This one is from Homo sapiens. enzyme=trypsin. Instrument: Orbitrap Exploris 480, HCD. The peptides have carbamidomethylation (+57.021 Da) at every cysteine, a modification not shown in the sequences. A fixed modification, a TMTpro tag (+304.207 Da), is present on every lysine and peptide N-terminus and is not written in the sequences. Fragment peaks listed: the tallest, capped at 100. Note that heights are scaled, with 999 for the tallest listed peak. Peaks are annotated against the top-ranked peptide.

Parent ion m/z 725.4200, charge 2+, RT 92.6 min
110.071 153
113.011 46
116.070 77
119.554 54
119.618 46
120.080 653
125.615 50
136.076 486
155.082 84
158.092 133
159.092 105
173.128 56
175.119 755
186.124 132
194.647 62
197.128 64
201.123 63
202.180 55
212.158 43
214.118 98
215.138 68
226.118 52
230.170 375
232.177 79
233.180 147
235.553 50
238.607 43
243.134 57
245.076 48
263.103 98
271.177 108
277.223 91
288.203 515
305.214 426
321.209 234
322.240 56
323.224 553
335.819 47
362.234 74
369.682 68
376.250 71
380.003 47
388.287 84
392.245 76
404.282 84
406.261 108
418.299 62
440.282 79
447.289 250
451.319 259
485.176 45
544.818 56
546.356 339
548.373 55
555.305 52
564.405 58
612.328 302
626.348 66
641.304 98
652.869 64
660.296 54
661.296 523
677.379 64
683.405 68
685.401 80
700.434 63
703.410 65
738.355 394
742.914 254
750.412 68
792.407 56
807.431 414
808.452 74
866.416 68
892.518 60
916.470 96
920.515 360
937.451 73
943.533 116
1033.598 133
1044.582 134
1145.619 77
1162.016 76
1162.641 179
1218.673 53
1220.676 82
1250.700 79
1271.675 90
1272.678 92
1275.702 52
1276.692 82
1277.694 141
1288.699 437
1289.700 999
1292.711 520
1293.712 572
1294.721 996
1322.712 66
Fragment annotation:
y1 175.12
y2 288.20
cleaved tag 305.21
b5 807.43
b6 920.52
b8 1162.64
y9 1044.58
b7 1033.60
y1-NH3 158.09
y8 943.53
b1 406.26
y2-NH3 271.18
immonium W 159.09
b4 750.41
y6-NH3 683.41
y6 700.43
a6 892.52
Sequences that fit: {"TTGWGILEIR": "99%"}
Elemental formula: C60[13C]7H109N15[15N]2O18; Theoretical neutral mass: 1448.8312 Da; Precursor error: -4.0 ppm; Measured neutral mass: 1448.825 Da